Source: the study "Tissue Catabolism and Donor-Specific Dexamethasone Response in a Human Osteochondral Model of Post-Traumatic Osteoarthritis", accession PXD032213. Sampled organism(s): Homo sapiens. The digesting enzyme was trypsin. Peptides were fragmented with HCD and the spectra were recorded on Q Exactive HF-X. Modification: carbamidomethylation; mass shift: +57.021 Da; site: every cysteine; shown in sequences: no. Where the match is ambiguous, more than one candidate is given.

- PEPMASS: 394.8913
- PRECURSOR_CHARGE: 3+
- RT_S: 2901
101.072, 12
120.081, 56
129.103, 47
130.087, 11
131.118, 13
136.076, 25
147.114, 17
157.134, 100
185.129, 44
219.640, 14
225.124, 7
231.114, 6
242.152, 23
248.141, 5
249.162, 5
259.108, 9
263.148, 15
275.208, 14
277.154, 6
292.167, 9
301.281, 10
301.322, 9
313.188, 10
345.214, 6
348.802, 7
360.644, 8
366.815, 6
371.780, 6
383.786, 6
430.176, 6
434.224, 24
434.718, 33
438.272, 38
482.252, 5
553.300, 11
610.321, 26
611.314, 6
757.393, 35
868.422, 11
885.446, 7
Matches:
#1 LAIQFGN[Deamidated]YKK	0.99
Mods: deamidation on N7
Chemical formula: C56H87N13O15
Theoretical neutral mass: 1181.6445 Da
Share of listed intensity explained: 78%
Backbone bonds with an ion: 8 of 9
From protein: Biglycan (BGN, P21810)
Residues whose order the peaks leave open: L1-A2
Fragment matches: 101.072 immonium Q, 120.081 immonium F, 129.103 y(1)-H2O+, 130.087 y(1)-NH3+, 136.076 immonium Y, 147.114 y(1)+, 157.134 a(2)+, 185.129 b(2)+, 219.640 y(3)++, 242.152 internal IQ, 275.208 y(2)+, 277.154 y(4)++, 292.167 internal YK, 313.188 internal AIQ, 434.718 y(7)-NH3++, 438.272 y(3)+, 553.300 y(4)+, 610.321 y(5)+, 757.393 y(6)+, 868.422 y(7)-NH3+, 885.446 y(7)+